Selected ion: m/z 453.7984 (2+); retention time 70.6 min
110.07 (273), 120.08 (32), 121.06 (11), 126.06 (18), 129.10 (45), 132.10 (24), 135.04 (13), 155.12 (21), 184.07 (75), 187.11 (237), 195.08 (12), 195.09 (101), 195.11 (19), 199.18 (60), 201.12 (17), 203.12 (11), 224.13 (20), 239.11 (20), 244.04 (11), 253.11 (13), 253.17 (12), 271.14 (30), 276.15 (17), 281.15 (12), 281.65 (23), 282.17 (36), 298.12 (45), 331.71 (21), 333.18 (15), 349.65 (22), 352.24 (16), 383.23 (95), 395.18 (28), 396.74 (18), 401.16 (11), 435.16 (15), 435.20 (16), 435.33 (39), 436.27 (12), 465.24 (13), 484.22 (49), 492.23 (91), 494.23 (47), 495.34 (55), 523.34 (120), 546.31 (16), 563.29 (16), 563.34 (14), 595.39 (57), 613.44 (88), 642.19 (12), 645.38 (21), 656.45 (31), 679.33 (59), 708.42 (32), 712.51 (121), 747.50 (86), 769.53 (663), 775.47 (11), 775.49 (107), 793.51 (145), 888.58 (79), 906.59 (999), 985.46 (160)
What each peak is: y1 +L at 132.10 | y5 at 613.44 | y6 +V at 712.51 | y7 +G at 769.53 | b2 +HG at 195.09 | b5 +VLR at 563.34 | b5 2+ at 282.17 | b6 2+ +V at 331.71 | b7 +I at 775.49 | b3-H2O at 276.15 | b5-NH3 at 546.31 | b6-NH3 at 645.38 | a7 at 747.50 | p at 906.59 | immonium H at 110.07
What it could be: {"HGVLRVIL": "very high, 99%"}
Formula: C42H75N13O9; Theoretical neutral mass: 905.5811 Da; Share of listed intensity explained: 56%; Cleavages seen: 6 of 7; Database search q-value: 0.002; Protein: Extended synaptotagmin-1 (ESYT1, Q9BSJ8); Measured neutral mass: 905.582 Da

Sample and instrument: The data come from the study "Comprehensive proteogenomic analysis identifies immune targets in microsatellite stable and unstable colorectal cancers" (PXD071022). The sample derives from Homo sapiens. The sample: material: primary tumor tissue (colon); clinical group: colorectal signet ring cell carcinoma; extract: HLA class I peptides (W6/32 immunoprecipitation). Which protease was used? None; the peptides were measured undigested. Note that the instrument was Orbitrap Ascend.